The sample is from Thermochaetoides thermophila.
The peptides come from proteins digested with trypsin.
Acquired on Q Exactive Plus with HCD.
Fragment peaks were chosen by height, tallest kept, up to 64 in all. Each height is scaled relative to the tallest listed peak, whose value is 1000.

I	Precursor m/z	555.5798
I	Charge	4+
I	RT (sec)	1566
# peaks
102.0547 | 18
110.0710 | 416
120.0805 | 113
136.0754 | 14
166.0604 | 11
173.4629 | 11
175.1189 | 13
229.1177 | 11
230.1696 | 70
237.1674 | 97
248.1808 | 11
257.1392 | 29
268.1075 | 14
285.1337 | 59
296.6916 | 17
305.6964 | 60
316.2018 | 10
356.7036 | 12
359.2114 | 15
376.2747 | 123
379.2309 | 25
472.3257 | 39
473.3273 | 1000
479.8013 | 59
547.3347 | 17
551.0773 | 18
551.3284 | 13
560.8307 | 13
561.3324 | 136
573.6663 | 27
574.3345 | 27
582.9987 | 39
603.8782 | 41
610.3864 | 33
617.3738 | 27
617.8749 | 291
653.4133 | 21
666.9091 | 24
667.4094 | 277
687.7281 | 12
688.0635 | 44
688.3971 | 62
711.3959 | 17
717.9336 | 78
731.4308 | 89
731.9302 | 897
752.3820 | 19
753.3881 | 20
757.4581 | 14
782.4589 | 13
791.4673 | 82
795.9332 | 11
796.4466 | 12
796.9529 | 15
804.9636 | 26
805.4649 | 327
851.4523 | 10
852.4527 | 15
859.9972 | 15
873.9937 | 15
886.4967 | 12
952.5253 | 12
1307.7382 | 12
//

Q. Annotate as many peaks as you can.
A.
- y1, 376.2747
- y2, 473.3273
- y2++, 237.1674
- y3, 610.3864
- y3++, 305.6964
- y4, 757.4581
- y4++, 379.2309
- y5, 886.4967
- b1, 359.2114
- b4++, 479.8013
- b5++, 561.3324
- b6++, 617.8749
- b7++, 667.4094
- b8++, 731.9302
- b9++, 805.4649
- b10++, 873.9937
- b10+++, 582.9987
- b9-NH3++, 796.9529
- precursor-H2O++++, 551.0773
- precursor-NH3++++, 551.3284
- internal-VE, 229.1177
- internal-FH-CO, 257.1392
- internal-FH, 285.1337
- immonium E, 102.0547
- immonium H, 110.0710
- immonium F, 120.0805
- immonium Y, 136.0754
- tag ion, 230.1696

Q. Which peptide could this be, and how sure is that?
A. (tmt)-ELK(tmt)EYLVEFHPK(tmt) (99%)

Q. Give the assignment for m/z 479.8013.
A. The ion at m/z 479.8013 is b4++, corresponding to the first 4 residues (ELKE), charge 2+.

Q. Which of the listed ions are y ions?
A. y1, y2, y3, y4 and y5.